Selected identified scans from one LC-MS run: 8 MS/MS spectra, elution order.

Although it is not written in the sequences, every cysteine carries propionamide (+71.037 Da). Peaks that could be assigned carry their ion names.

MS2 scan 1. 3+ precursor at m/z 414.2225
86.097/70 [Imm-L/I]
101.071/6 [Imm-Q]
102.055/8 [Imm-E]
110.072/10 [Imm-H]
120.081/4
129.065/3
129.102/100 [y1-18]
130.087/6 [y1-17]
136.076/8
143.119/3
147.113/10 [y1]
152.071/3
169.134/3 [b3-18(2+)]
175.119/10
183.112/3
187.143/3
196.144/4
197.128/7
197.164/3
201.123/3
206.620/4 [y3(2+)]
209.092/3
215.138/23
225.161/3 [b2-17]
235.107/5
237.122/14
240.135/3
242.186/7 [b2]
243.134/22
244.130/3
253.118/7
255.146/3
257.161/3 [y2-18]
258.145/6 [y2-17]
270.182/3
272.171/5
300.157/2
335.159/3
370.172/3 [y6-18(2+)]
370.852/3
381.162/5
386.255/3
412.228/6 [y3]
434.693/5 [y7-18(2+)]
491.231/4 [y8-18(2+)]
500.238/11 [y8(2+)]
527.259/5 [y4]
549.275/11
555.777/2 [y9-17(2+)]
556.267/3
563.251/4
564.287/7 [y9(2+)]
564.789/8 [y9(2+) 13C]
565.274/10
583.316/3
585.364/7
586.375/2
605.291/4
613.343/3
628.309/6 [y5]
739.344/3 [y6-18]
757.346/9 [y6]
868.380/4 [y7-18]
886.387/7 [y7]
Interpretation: LKLEETDHQK 99%

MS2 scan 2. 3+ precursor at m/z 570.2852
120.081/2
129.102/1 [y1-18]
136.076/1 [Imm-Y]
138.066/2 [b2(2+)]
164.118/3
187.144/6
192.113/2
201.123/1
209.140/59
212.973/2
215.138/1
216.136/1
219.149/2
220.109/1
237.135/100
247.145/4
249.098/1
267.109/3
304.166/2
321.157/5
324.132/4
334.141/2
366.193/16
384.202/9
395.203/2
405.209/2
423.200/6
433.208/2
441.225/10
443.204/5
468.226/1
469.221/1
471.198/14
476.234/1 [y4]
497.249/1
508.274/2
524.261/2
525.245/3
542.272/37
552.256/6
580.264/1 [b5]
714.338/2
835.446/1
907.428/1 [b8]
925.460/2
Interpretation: HHAAYVNNLNVAEEK 90%

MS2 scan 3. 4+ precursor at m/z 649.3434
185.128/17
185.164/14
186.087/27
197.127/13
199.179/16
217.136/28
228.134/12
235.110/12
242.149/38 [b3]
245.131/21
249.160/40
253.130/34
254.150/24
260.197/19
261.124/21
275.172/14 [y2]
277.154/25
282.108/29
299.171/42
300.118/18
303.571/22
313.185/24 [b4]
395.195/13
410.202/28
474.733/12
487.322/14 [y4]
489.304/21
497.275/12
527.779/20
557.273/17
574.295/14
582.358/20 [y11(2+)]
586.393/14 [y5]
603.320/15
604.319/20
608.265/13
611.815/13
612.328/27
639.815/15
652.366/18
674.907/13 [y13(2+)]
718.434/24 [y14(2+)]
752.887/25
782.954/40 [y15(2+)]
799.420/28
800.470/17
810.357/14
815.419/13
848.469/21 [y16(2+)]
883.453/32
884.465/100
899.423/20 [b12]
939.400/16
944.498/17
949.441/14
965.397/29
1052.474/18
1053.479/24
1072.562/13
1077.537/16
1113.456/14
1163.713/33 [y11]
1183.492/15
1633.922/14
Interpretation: AVAAASGGAGDAMESGKPGPVQVVLVQK 90%

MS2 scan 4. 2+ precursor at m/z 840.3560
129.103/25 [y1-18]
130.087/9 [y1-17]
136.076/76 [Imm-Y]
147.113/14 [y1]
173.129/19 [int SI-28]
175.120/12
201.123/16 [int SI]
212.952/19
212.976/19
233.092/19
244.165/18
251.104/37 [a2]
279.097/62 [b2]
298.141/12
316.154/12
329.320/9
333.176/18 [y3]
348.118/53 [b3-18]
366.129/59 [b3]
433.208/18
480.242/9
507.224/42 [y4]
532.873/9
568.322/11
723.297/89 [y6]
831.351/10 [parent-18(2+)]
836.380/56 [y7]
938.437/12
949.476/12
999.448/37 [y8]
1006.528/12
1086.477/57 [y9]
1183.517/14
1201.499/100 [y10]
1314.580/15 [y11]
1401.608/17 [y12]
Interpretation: YDSIDSYLSECGEK 99%

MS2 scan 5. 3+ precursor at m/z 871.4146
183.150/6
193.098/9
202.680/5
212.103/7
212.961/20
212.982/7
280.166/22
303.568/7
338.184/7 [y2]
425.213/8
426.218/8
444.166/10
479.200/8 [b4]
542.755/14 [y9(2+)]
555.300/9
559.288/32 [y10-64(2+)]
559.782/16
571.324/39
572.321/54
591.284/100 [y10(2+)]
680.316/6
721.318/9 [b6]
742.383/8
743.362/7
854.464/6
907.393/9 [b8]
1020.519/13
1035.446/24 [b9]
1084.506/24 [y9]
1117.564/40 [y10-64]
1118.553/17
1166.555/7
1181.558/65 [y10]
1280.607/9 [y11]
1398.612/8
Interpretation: FAMELEGEQPLSVPPSTNSM[Oxidation]LYR 90%

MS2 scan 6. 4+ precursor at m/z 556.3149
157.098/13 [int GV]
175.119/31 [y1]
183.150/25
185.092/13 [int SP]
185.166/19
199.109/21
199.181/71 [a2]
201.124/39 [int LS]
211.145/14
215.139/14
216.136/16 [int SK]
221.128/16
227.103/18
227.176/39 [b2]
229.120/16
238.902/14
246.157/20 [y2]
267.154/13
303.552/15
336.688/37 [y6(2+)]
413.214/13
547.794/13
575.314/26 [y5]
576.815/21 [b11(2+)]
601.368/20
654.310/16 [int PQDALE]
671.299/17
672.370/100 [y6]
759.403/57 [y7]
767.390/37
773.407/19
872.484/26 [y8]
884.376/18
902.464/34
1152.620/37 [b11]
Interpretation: LLSKPQDALEGVVLSPSLEAR 90%

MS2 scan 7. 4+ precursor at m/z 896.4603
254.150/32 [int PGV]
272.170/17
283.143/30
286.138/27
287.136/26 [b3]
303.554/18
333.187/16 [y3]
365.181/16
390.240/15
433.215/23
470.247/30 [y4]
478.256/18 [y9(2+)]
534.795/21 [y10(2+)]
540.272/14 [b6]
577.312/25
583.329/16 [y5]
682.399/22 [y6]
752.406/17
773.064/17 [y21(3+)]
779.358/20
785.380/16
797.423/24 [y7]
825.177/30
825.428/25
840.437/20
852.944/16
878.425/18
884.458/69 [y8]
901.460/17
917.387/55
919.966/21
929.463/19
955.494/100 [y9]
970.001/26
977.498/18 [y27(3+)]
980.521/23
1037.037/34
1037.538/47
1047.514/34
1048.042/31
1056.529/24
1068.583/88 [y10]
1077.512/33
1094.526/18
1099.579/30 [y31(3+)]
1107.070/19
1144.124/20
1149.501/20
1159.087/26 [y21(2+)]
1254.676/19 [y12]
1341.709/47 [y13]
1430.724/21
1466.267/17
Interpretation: SAQPGVLASQVLDLRDEEFSVSSVLASDVIHASR 90%

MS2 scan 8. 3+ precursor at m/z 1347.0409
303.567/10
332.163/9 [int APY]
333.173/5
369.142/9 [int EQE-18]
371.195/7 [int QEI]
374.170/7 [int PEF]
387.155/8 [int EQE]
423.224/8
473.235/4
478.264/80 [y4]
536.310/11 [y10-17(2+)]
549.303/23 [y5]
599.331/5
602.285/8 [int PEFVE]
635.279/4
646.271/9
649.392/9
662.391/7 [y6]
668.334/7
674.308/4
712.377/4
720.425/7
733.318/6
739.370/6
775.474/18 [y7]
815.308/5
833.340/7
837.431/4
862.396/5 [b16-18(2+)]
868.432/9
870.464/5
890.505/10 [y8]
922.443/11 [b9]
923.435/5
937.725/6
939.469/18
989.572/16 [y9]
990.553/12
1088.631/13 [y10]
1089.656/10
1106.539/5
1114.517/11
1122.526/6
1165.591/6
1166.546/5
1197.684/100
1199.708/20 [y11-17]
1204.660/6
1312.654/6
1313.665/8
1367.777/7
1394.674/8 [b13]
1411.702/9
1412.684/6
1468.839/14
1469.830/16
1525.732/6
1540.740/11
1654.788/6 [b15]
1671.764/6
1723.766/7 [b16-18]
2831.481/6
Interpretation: [Gln->pyro-Glu]-QFAAIHAEAPEFVEMSVEQEILVTGIKVVDLLAPYAK 90%

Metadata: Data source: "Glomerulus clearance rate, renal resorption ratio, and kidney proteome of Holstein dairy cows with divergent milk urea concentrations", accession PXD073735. Sample species: Bos taurus. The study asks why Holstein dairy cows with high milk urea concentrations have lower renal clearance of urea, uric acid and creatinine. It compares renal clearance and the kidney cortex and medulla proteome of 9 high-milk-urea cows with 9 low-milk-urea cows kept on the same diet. Experimental condition: strain: German Holstein; material: kidney cortex and medulla; medium: total mixed ration, 15% crude protein. Proteolysis: trypsin. Spectra were acquired on Q Exactive HF.